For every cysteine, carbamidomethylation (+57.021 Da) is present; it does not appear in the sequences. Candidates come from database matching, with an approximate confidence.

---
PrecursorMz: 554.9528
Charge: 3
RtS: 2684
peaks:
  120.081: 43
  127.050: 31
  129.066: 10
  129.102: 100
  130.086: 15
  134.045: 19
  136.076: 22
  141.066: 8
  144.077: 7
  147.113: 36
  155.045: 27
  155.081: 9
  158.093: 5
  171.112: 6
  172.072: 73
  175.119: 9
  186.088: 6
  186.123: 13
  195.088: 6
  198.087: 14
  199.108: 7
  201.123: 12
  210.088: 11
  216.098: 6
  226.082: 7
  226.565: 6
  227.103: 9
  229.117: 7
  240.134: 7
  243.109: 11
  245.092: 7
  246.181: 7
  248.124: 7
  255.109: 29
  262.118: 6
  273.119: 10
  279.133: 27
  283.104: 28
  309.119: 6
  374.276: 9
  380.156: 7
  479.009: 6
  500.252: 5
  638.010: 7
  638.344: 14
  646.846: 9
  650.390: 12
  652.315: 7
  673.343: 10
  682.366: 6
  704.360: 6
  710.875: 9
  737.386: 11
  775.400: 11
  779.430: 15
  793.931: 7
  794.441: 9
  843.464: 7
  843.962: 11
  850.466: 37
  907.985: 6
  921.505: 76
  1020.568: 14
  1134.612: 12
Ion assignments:
mz,ion
147.113,y1 +K
246.181,y2 +V
374.276,y3 +K
650.390,y5 +FE
779.430,y6 +E
850.466,y7 +A
921.505,y8 +A
1020.568,y9 +V
1134.612,y10 +N
646.846,y12²⁺ +GT
682.366,y13²⁺ +A
710.875,y14²⁺ +G
172.072,b2 +GN
243.109,b3 +A
129.102,y1-H2O
130.086,y1-NH3
737.386,y15-H2O²⁺
155.045,b2-NH3
226.082,b3-NH3
283.104,b4-NH3
144.077,a2
129.066,int AG
158.093,int NA-CO
171.112,int VA
186.088,int NA
198.087,int TN-H2O
216.098,int TN
255.109,int GTN-H2O
273.119,int GTN
120.081,Imm-F
Possible identities:
#1 GNAGAGTNVAAEFEKVK (99%)
Modifications: none
Formula: C71H115N21O25
Monoisotopic mass: 1661.8373 Da
Mass error: -0.4 ppm
Matched intensity: 65%
Bond coverage: 13 of 16
Source protein: CRISPR system Cms protein Csm2 (Ferpe_1553, H9UDM7)
Protein positions: 8-24
Neutral mass: 1661.837 Da
Cleavage: one end was not made by the enzyme
Order not fixed by the main ion series: G1-N2, G6-T7, F13-E14

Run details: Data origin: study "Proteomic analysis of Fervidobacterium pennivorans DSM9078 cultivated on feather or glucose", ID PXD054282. Derived from Fervidobacterium pennivorans DSM 9078. Recorded for this sample: strain: DSM 9078; genome: CP003260. Protease used: trypsin. Data were collected on Orbitrap Exploris 480.